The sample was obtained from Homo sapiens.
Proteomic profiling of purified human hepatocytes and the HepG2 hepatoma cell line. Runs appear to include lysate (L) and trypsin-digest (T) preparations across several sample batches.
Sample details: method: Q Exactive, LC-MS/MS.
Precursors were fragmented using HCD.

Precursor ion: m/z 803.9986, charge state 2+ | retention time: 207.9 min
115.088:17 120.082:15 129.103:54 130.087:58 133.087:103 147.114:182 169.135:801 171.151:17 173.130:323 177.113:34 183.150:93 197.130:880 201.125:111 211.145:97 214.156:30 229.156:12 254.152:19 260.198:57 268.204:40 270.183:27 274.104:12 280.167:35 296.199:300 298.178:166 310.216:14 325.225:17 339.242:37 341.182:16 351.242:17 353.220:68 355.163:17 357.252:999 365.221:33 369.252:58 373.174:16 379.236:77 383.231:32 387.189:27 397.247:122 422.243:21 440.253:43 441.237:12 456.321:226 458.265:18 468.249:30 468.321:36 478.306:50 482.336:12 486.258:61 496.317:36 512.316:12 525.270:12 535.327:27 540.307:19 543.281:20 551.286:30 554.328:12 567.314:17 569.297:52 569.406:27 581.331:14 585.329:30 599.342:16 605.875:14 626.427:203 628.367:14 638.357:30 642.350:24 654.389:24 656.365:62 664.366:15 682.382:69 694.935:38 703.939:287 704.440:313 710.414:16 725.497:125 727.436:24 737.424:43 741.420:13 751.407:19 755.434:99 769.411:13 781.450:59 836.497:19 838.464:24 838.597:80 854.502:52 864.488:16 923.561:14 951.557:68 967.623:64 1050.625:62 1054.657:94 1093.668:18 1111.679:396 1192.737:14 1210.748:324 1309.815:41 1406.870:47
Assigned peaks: 147.114: y1; 260.198: y2; 357.252: y3; 456.321: y4; 569.406: y5; 626.427: y6; 725.497: y7; 967.623: y9; 1054.657: y10; 1111.679: y11; 1210.748: y12; 605.875: y12(2+); 1309.815: y13; 1406.870: y14; 703.939: y14(2+); 201.125: b2; 298.178: b3; 397.247: b4; 496.317: b5; 769.411: b8; 129.103: y1-H2O; 130.087: y1-NH3; 339.242: y3-H2O; 1093.668: y11-H2O; 1192.737: y12-H2O; 694.935: y14-H2O(2+); 280.167: b3-H2O; 379.236: b4-H2O; 478.306: b5-H2O; 535.327: b6-H2O; 751.407: b8-H2O; 864.488: b9-H2O; 173.130: a2; 270.183: a3; 369.252: a4; 468.321: a5; 741.420: a8; 169.135: int. PV-CO; 183.150: int. LP-CO; 197.130: int. PV; 211.145: int. LP; 274.104: int. GSQ(deam); 296.199: int. PVV; 310.216: int. LPV; 353.220: int. PVVG; 373.174: int. VGSQ(deam); 387.189: int. GSQ(deam)L; 440.253: int. PVVGS; 569.297: int. PVVGSQ(deam); 704.440: y14(2+) isotope
Proposed sequence: SLPVVGSQ(deam)LVGLVPLK
Estimated confidence: 0.99
Other candidates: n/a
Theoretical neutral mass: 1605.9705 Da | Precursor error: +7.5 ppm | Taxon: Homo sapiens | Precursor neutral mass: 1605.983 Da